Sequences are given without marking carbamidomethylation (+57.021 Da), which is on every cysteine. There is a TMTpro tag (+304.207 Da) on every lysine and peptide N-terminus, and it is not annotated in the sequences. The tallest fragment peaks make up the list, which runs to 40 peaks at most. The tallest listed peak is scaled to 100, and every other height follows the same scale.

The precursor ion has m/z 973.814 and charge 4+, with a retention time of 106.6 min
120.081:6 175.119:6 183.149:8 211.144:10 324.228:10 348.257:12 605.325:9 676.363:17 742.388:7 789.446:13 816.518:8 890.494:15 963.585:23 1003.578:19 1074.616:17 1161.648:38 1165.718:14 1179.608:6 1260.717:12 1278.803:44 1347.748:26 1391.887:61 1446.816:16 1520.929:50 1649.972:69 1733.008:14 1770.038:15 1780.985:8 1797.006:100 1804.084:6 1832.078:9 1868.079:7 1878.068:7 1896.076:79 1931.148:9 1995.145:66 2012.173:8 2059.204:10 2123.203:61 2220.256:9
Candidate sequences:
  KGGISNILEEM(+15.99)VVQPLLVSVSALTLATETVR: confident, 99%
Chemical formula: C160[13C]14H301N39[15N]4O53S
Share of listed intensity explained: 91%
Measured neutral mass: 3891.227 Da
Stretches of unproven order: K1-N6, T27-V30
Annotation: 175.12 [y1] | 605.33 [y5] | 676.36 [y6] | 789.45 [y7] | 890.49 [y8] | 1003.58 [y9] | 1074.62 [y10] | 1161.65 [y11] | 1260.72 [y12] | 1347.75 [y13] | 1446.82 [y14] | 1770.04 [y17] | 1165.72 [b6] | 1278.80 [b7] | 1391.89 [b8] | 1520.93 [b9] | 1649.97 [b10] | 1797.01 [b11] | 1896.08 [b12] | 1995.15 [b13] | 2123.20 [b14] | 2220.26 [b15] | 1733.01 [b11-CH4SO] | 1832.08 [b12-CH4SO] | 1878.07 [b12-H2O] | 1931.15 [b13-CH4SO] | 2059.20 [b14-CH4SO] | 1868.08 [a12] | 183.15 [int(PL-CO)] | 211.14 [int(PL)] | 324.23 [int(PLL)]

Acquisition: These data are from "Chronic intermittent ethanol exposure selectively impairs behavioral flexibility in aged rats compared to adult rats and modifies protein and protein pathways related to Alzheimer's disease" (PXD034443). Sample origin: Rattus norvegicus. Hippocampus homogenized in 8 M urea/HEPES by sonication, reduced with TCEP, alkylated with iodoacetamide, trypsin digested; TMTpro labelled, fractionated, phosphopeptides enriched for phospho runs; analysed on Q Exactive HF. Proteolytic enzyme: trypsin. Instrument of acquisition: Q Exactive HF.